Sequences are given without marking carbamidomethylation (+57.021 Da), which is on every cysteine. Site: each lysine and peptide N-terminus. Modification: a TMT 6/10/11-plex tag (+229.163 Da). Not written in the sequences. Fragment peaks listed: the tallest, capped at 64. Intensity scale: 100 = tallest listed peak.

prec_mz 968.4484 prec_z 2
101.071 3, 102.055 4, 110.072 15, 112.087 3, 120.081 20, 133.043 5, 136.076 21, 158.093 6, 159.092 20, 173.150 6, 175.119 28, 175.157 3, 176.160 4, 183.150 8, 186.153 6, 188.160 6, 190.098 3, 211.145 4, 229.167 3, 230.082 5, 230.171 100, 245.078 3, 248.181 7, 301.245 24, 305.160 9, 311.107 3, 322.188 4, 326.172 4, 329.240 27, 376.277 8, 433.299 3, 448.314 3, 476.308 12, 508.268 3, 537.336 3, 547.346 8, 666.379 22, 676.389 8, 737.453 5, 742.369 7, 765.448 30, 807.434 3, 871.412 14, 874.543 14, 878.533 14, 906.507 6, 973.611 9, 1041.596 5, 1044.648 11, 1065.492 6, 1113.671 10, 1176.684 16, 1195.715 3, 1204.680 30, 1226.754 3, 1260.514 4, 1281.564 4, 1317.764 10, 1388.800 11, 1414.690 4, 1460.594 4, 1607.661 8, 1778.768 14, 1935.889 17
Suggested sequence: VFAECNDESFWFR (high, 99%)
Elemental formula: C86[13C]4H123N20[15N]O25S; Calculated monoisotopic mass: 1934.8824 Da; Share of listed intensity explained: 51%; Organism: Homo sapiens
Annotated peaks:
imm(E): 102.055
imm(R-NH3): 112.087
imm(F): 120.081
imm(C(cam)): 133.043
y(1)-NH3: 158.093
imm(W): 159.092
y(1): 175.119
intact tag: 230.171
a(1): 301.245
y(2)-NH3: 305.160
y(2): 322.188
b(1): 329.240
a(2): 448.314
b(2): 476.308
y(3): 508.268
b(3): 547.346
b(4): 676.389
y(5): 742.369
y(6): 871.412
b(7): 1065.492
y(9): 1260.514
b(9): 1281.564
y(11): 1460.594
y(12): 1607.661
precursor: 1935.889

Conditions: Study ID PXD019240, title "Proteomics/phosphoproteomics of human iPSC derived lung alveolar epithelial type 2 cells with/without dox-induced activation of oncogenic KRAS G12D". The sample is from Homo sapiens. Conditions of this sample: strain: iPSC line with NKX2-1 GFP and SFTPC tdTomato reporters; material: iPSC-derived alveolar epithelial type 2 cells; genotype: doxycycline-inducible KRAS G12D in AAVS1; extract: whole proteome; tmt mix: doxycycline vs vehicle. Digestion: trypsin. Mass spectrometer: Q Exactive HF-X. Fragments with a clear isotope pattern were recalculated as singly charged ions.